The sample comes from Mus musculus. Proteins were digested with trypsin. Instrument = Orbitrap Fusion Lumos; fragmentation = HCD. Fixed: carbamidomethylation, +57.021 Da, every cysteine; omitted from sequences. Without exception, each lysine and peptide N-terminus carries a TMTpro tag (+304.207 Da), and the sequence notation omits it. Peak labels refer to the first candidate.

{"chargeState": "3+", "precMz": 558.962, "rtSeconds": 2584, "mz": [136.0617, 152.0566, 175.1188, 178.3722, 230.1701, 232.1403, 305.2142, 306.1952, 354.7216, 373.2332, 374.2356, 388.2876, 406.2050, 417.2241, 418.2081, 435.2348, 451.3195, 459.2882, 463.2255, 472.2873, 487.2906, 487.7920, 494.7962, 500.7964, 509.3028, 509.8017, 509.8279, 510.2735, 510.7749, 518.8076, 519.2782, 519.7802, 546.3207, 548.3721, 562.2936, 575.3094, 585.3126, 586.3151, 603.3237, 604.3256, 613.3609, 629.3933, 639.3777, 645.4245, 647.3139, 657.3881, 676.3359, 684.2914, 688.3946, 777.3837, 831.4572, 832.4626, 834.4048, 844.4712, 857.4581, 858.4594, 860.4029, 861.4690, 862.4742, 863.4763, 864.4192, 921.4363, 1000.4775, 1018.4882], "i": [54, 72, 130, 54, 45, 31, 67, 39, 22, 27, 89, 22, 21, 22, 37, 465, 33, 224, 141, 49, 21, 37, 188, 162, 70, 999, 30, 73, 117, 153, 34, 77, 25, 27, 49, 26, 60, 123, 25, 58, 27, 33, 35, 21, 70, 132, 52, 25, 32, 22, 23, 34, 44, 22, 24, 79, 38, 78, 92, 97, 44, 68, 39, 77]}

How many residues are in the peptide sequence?
Residues: 15.

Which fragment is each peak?
175.1188 -> y1+, 232.1403 -> y2+, 305.2142 -> cleaved tag, 406.2050 -> y4+, 459.2882 -> b2+, 463.2255 -> y5+, 562.2936 -> y6+, 629.3933 -> a4+, 639.3777 -> b4-H2O+, 657.3881 -> b4+, 676.3359 -> y7+, 777.3837 -> y8+, 834.4048 -> y9+, 921.4363 -> y10+, 1000.4775 -> y11-H2O+, 1018.4882 -> y11+

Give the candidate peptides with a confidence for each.
PGPTPSGTNVGSSGR (confidence 99%)

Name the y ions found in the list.
y1, y2, y4, y5, y6, y7, y8, y9, y10 and y11.

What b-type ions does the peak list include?
b2 and b4.

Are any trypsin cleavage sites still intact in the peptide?
None.